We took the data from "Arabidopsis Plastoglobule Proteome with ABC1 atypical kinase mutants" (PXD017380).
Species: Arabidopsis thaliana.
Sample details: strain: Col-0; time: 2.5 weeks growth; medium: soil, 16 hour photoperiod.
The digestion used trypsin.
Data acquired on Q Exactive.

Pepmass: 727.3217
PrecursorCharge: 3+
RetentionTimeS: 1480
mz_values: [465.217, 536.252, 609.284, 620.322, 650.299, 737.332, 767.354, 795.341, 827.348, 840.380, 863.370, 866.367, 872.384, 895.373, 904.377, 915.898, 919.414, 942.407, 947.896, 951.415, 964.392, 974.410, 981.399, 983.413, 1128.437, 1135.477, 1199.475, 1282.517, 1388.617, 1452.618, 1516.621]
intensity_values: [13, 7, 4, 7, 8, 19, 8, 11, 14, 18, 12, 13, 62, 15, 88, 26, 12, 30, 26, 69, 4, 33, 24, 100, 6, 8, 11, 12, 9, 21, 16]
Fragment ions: y4 465.217 | y5 +A 536.252 | y6 +N 650.299 | y7 +S 737.332 | y8 +E 866.367 | y9 +D 981.399 | y10 +M[+15.9949] 1128.437 | y11 +A 1199.475 | y14 +GIM[+15.9949] 1516.621 | y15 2+ +H 827.348 | y17 2+ +PG 904.377 | y18 2+ +S 947.896 | y19 2+ +A 983.413 | y11-CH4SO 1135.477 | y12-CH4SO 1282.517 | y14-CH4SO 1452.618 | y15-CH4SO 2+ 795.341 | y17-CH4SO 2+ 872.384 | y17-H2O 2+ 895.373 | y18-CH4SO 2+ 915.898 | y19-CH4SO 2+ 951.415 | y19-H2O 2+ 974.410 | PGHGIM[+15.9949] internal 609.284
Candidate peptides:
#1 TIASPGHGIM[+15.9949]AM[+15.9949]DESNATC[+57.0215]GK - 99%
PTMs: oxidation on M10, oxidation on M12 and carbamidomethylation on C19
Chemical formula: C86H142N26O34S3
Calculated monoisotopic mass: 2178.9344 Da
Mass error: +4.1 ppm
Cleavages seen: 13 of 20
Neutral mass: 2178.943 Da